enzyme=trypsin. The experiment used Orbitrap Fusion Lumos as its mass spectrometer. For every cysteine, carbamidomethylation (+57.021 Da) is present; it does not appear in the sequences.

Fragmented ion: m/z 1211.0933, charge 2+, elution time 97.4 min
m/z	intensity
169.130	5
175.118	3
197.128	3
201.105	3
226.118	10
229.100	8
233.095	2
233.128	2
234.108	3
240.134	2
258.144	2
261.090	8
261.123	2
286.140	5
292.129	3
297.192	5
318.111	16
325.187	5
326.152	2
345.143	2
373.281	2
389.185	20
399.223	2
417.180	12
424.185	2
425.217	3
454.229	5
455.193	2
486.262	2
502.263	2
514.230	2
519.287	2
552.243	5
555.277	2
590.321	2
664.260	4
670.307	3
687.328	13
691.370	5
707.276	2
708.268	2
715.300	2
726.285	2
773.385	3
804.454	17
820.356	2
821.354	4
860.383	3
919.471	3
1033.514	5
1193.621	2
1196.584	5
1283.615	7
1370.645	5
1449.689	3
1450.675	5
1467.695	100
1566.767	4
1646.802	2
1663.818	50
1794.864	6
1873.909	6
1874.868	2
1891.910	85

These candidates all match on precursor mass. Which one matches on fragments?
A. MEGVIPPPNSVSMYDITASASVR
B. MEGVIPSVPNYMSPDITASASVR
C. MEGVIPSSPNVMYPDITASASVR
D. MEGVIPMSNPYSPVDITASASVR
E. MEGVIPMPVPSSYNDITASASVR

E; MEGVIPMPVPSSYNDITASASVR.

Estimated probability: 99%
Interpreted peaks: 175.118 = y1 | 197.128 = int(PV) | 201.105 = int(PM-CO) | 229.100 = int(PM) | 233.095 = a2 | 240.134 = int(ASV-H2O) | 258.144 = int(ASV) | 261.090 = b2 | 286.140 = int(EGV) | 318.111 = b3 | 326.152 = int(PMP) | 389.185 = a4 | 399.223 = int(EGVI) | 417.180 = b4 | 425.217 = int(PMPV) | 502.263 = y5-NH3 | 519.287 = y5 | 590.321 = y6 | 691.370 = y7 | 804.454 = y8 | 919.471 = y9 | 1033.514 = y10 | 1196.584 = y11 | 1283.615 = y12 | 1370.645 = y13 | 1449.689 = y14-H2O | 1450.675 = y14-NH3 | 1467.695 = y14 | 1566.767 = y15 | 1646.802 = y16-NH3 | 1663.818 = y16 | 1794.864 = y17 | 1873.909 = y18-H2O | 1874.868 = y18-NH3 | 1891.910 = y18